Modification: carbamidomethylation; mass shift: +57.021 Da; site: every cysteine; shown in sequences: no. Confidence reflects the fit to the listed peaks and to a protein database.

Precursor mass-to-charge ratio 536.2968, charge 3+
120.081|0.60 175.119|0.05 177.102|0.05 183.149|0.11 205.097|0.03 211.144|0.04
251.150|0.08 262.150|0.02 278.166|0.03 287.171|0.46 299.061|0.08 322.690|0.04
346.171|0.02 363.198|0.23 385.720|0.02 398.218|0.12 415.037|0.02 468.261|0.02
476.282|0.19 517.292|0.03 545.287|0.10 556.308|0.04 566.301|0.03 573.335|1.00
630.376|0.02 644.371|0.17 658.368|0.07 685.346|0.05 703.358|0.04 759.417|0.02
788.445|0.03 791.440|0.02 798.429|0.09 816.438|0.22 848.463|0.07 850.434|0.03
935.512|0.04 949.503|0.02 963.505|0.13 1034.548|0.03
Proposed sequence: LHFFITGFAPLTSR
Reliability: almost certain
PTMs: none
Error: +1.1 ppm
Matched intensity: 94%
Backbone bonds with an ion: 12 of 13
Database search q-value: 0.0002
Stretches of unproven order: L1-H2
Peaks accounted for: 120.08 Imm-F, 175.12 y1, 177.10 int. GF-28, 183.15 int. PL-28, 205.10 int. GF, 211.14 int. PL, 251.15 b2, 262.15 y2, 278.17 y5-18^2+, 287.17 y5^2+, 322.69 y6^2+, 346.17 y3-17, 363.20 y3, 398.22 b3, 476.28 y4, 517.29 a4, 545.29 b4, 556.31 y5-17, 566.30 b10^2+, 573.34 y5, 630.38 a5, 644.37 y6, 658.37 b5, 759.42 b6, 788.45 a7, 791.44 y7, 798.43 b7-18, 816.44 b7, 848.46 y8, 935.51 a8, 949.50 y9, 963.51 b8, 1034.55 b9

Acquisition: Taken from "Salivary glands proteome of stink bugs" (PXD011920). Sample conditions: material: salivary glands (mature females); extract: soluble protein, trypsin digest. Digestion: trypsin. Instrument | Q Exactive Plus.